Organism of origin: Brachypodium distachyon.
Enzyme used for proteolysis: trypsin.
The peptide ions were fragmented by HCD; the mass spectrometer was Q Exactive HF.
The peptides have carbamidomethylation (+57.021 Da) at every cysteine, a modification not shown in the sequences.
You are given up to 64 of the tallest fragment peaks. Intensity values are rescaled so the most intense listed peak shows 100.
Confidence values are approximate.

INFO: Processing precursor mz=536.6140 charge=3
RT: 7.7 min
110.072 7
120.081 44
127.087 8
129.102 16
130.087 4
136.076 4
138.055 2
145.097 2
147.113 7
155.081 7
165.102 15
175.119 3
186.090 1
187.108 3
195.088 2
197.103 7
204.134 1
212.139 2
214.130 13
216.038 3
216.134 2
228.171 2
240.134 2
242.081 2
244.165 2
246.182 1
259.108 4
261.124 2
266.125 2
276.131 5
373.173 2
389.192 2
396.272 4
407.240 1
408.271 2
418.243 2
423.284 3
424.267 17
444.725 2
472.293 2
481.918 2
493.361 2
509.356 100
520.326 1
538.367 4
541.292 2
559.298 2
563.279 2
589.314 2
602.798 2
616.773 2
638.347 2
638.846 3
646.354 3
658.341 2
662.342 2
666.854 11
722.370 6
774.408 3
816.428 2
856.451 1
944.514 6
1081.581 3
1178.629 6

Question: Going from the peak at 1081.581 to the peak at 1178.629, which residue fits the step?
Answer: The two peaks differ by 97.048; this matches proline (P), residue mass 97.053.

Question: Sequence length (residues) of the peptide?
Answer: It has 14 residues.

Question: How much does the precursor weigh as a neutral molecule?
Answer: Subtract 1.00728 from the m/z and multiply the result by 3: 1606.820 Da.

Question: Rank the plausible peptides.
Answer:
- FQGPPHGIQVERDK - 99%

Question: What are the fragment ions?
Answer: 147.113: y1; 418.243: y3; 646.354: y5; 774.408: y6; 944.514: y8; 1081.581: y9; 541.292: y9++; 1178.629: y10; 638.347: y11++; 666.854: y12++; 276.131: b2; 129.102: y1-H2O; 130.087: y1-NH3; 658.341: y12-NH3++; 259.108: b2-NH3; 816.428: b8-H2O; 722.370: b13-H2O++; 389.192: internal GPPH; 110.072: imm. H; 120.081: imm. F; 638.846: y11++ isotope

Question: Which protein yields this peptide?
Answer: Ribulose bisphosphate carboxylase large chain (rbcL, B3TN59), residues 148 to 161 (not unique: other genes encoding it, 3).

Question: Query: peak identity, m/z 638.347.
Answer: The identity of the m/z 638.347 peak is y11++: the last 11 residues (PPHGIQVERDK), charge 2+.

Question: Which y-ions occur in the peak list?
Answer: y1, y3, y5, y6, y8, y9, y10, y11 and y12.